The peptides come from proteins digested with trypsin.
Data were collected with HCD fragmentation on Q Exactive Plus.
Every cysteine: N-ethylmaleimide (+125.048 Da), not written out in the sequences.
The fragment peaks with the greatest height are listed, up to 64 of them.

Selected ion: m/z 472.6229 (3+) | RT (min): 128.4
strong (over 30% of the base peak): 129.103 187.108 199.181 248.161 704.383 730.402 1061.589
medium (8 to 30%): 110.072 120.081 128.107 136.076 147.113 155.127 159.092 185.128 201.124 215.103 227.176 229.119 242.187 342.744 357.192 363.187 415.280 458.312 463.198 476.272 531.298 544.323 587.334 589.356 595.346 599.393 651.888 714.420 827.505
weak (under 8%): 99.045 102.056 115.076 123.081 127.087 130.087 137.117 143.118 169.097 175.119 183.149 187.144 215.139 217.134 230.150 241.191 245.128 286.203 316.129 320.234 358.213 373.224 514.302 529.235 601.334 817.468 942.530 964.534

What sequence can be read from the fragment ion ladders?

With m/z 472.6229 and charge 3+, the precursor has a neutral mass of 1414.847 Da.

y series read C-terminus first; origin at water plus a proton (19.018):
y1 147.113: +128.095 = K
y2 248.161: +101.048 = T
y3 363.187: +115.026 = D
y4 476.272: +113.085 = L/I
y5 589.356: +113.084 = L/I
y6 704.383: +115.027 = D
y7 817.468: +113.085 = L/I
y8 964.534: +147.066 = F
y9 1061.589: +97.055 = P
Interval from the last y ion to the full peptide (MH+): 354.27 = a gap, not read here

b series, read from the N-terminus, beginning at a proton (1.007):
b2 227.176: +226.169 = possibly L/I + L/I
b 599.393: +372.217 = a gap, not read here
b 827.505: +228.112 = maybe D + L/I, or E + V, or M + P; order not shown

Between the cleavages of b 227.176 and y 1061.589, by the precursor mass: 128.10 = K

Sequence with mass gaps: (226.169 Da)KPFLDLLDTK. Read L as L or I.

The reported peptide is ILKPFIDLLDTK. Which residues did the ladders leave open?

The gap of 226.169 is IL, calculated 226.168.
The whole peptide comes to 1414.844 Da, against 1414.847 measured.

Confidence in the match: 99%
Fragment matches: {"147.113": "y1", "248.161": "y2", "363.187": "y3", "476.272": "y4", "589.356": "y5", "704.383": "y6", "817.468": "y7", "964.534": "y8", "1061.589": "y9", "531.298": "y9++", "595.346": "y10++", "651.888": "y11++", "227.176": "b2", "599.393": "b5", "827.505": "b7", "129.103": "y1-H2O", "130.087": "y1-NH3", "230.150": "y2-H2O", "199.181": "a2", "358.213": "internal PFI", "373.224": "internal KPF", "120.081": "immonium F"}